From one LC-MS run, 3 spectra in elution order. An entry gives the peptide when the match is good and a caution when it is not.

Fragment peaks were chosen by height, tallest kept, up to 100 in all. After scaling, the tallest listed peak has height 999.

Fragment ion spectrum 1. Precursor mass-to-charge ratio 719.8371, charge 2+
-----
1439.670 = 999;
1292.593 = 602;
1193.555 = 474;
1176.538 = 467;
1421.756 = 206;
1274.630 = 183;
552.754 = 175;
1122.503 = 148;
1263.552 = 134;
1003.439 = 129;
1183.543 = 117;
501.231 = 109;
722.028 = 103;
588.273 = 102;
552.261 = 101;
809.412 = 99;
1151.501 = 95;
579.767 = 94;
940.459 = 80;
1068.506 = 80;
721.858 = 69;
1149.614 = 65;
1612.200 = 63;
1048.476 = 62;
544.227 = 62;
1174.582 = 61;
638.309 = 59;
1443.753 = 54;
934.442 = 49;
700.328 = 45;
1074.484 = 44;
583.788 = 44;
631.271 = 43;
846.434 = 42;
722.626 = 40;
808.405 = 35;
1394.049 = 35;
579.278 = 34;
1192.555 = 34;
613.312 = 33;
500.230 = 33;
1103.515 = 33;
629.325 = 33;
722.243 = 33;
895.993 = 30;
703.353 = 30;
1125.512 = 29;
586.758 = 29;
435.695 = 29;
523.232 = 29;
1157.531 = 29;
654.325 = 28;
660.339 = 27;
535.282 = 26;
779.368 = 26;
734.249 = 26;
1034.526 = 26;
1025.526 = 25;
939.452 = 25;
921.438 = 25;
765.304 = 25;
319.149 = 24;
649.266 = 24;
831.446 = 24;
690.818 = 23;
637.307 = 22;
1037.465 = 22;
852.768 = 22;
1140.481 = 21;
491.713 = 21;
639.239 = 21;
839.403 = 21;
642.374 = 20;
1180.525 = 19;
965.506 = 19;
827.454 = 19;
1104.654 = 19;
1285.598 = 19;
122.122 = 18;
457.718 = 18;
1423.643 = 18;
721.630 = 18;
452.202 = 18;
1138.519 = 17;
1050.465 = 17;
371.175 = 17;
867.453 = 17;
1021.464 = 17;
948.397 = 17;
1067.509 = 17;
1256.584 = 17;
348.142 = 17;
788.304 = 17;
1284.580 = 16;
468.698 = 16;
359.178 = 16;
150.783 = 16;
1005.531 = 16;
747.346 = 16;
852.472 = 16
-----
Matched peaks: none
Likeliest peptide: no peptide assigned
Neutral mass: 1437.660 Da

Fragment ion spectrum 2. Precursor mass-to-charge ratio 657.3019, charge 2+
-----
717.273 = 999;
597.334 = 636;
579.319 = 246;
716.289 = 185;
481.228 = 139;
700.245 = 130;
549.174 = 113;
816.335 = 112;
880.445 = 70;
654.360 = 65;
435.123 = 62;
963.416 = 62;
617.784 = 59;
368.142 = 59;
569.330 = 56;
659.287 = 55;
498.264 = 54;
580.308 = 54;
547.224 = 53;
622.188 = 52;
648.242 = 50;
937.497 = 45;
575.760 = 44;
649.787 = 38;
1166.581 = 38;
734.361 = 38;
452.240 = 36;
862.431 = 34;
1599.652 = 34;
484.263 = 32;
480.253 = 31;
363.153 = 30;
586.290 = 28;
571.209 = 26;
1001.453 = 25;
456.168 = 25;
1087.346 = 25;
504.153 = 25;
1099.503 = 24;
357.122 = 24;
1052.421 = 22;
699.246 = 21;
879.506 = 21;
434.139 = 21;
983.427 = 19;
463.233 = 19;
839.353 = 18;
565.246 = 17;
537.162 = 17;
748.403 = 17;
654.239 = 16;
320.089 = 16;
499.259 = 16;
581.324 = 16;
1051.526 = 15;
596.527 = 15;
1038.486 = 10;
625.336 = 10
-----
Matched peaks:
549.17,y5
717.27,y7
816.34,y8
498.26,b4
597.33,b5
880.45,b8
1051.53,b10
699.25,y7-H2O
700.25,y7-NH3
480.25,b4-H2O
579.32,b5-H2O
580.31,b5-NH3
748.40,b7-NH3
862.43,b8-H2O
Likeliest peptide: QQQIVPAN[+0.9840]NGDE [60%]; alternatively QQQIVPANN[+0.9840]GDE [25%]
Localization is not certain.
Protein match: ATP-dependent RNA helicase cgh-1 (cgh-1, Q95YF3) | Protein positions: 6-17 | Neutral mass: 1312.589 Da

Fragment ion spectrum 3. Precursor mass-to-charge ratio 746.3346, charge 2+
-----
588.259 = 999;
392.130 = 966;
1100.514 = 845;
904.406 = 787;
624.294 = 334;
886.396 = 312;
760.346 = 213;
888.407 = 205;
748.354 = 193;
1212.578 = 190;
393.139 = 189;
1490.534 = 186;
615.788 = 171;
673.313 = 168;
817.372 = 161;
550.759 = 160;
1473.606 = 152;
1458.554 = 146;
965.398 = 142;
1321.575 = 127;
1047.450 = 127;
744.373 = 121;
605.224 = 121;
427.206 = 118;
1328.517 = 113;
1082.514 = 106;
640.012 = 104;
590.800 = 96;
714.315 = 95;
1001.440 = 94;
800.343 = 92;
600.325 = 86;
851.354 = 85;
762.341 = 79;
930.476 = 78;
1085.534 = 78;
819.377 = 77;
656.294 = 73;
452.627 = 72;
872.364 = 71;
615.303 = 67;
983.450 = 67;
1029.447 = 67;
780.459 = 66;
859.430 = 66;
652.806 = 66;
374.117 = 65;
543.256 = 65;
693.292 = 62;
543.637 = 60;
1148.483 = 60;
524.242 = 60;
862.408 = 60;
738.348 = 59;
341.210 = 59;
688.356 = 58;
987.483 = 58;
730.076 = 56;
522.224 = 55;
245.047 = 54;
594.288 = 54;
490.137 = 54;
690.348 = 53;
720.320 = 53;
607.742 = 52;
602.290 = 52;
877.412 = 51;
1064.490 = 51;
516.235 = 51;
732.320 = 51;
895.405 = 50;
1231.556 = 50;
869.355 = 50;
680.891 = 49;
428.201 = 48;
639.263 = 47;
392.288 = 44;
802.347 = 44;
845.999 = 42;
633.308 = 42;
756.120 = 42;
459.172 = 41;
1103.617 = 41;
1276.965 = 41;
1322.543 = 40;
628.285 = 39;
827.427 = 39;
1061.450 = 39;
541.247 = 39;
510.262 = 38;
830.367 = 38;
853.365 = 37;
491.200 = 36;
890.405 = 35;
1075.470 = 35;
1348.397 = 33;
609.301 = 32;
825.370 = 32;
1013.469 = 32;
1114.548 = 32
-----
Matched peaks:
392.13,y3
491.20,y4
588.26,y5
904.41,b8
1001.44,b9
1100.51,b10
374.12,y3-H2O
510.26,b5-NH3
886.40,b8-H2O
983.45,b9-H2O
1082.51,b10-H2O
Likeliest peptide: TQLSPFDDPVN[+0.9840]EE [50%]; alternatively TQLSPFDDPVNEE selected as M+1 [25%]; alternatively something else [25%]
The 1 Da shift has two readings: isotope or deamidation.
Neutral mass: 1490.655 Da

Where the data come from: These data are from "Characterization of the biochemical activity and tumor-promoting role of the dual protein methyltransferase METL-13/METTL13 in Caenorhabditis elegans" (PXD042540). The sample comes from Caenorhabditis elegans. Digestion enzyme: Glu-C.